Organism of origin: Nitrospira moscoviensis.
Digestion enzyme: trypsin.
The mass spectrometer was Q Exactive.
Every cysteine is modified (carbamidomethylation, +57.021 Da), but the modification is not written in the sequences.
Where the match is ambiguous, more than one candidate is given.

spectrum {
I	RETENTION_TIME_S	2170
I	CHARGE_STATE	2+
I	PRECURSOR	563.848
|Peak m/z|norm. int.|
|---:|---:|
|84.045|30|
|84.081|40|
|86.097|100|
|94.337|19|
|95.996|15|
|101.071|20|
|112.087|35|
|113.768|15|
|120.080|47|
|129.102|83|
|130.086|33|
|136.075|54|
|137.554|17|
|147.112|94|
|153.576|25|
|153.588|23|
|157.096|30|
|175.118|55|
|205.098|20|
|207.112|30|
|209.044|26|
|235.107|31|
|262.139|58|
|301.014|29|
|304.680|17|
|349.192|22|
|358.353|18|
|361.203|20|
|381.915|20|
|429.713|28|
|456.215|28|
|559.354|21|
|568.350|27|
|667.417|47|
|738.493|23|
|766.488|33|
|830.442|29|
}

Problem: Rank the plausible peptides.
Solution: RLGLQVVVDK - high, 99%

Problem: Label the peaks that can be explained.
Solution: immonium Q-NH3 = 84.045; immonium K-NH3 = 84.081; immonium L/I = 86.097; immonium Q = 101.071; immonium R-NH3 = 112.087; y1-H2O = 129.102; y1-NH3 = 130.086; y1 = 147.112; y2 = 262.139; y3 = 361.203; y5 = 559.354; b5 = 568.350; b6 = 667.417; a7 = 738.493; b7 = 766.488